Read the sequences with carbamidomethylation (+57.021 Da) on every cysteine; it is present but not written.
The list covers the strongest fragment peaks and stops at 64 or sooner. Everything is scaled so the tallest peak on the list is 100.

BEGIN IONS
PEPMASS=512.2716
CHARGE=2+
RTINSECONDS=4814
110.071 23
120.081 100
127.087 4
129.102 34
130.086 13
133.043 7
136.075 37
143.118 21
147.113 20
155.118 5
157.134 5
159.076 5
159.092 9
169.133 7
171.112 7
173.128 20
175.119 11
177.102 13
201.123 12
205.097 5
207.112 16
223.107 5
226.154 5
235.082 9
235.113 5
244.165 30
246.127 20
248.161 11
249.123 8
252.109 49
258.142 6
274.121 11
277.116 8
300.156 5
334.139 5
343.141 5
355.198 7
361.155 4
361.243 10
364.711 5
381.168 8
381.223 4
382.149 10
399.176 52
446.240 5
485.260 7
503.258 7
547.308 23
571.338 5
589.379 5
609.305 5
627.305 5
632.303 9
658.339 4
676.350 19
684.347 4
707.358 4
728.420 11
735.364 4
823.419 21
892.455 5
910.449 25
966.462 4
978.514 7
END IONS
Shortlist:
#1 LSFEGELTK | near certain
Formula: C46H74N10O16
Intensity explained: 38%
Cleavages seen: 7 of 8
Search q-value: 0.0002
Precursor neutral mass: 1022.529 Da
Residues the ladder does not order: G5-E6
Assigned peaks: imm F at 120.08; y1-H2O at 129.10; y8 at 910.45; y5 at 547.31; y7 at 823.42; a2 at 173.13; y1 at 147.11; y6 at 676.35; y1-NH3 at 130.09; b2 at 201.12; y2 at 248.16; y3 at 361.24; FEG internal at 334.14; GEL internal at 300.16; y6-H2O at 658.34

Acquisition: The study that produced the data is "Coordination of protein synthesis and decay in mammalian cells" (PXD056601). Sample source (organism): Mus musculus. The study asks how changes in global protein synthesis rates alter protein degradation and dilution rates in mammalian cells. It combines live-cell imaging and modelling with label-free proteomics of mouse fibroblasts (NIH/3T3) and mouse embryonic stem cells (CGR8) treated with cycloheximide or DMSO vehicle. The proteins had been digested by trypsin. Spectra were acquired by HCD fragmentation; the instrument was Orbitrap Exploris 480.